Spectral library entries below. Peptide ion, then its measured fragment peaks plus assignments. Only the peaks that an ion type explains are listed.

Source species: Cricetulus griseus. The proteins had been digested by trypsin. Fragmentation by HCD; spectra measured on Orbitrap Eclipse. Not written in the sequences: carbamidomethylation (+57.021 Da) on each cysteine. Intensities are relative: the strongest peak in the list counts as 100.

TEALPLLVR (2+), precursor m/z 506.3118
175.119 9 y1
183.150 2 int LP-CO
203.102 40 a2
211.145 2 int LP
231.097 55 b2
284.124 3 b3-H2O
299.207 9 y5++
302.134 52 b3
355.752 2 y6++
387.221 3 a4
415.216 3 b4
500.357 3 y4
580.381 3 y5-NH3
597.407 100 y5
710.492 16 y6
781.527 60 y7
Estimated confidence: secure, 99%

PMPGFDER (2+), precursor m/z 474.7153
104.053 11 immonium M
120.080 3 immonium F
155.081 3 int PG
175.119 6 y1
201.105 58 a2
229.100 17 b2
304.161 27 y2
360.668 35 y6++
417.176 7 int PGFD
419.188 2 y3
426.191 2 y7++
566.257 3 y4
623.277 14 y5
703.303 3 y6-NH3
720.329 100 y6
851.372 5 y7
Estimated confidence: secure, 99%

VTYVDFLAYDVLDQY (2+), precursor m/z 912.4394
182.081 27 y1
201.124 40 b2
292.128 100 y2-H2O
293.113 96 y2-NH3
310.140 52 y2
328.188 31 int DVL
346.177 76 b3-H2O
350.133 41 int AYD
357.178 50 int LDQ
376.186 40 int DFL
378.165 56 int YVD
408.138 40 y3-NH3
449.201 35 int AYDV
479.214 28 int TYVD
578.286 41 b5
707.339 27 b6-H2O
725.349 32 b6
820.423 31 b7-H2O
838.437 35 b7
909.472 54 b8
1187.561 39 b10
Estimated confidence: secure, 99%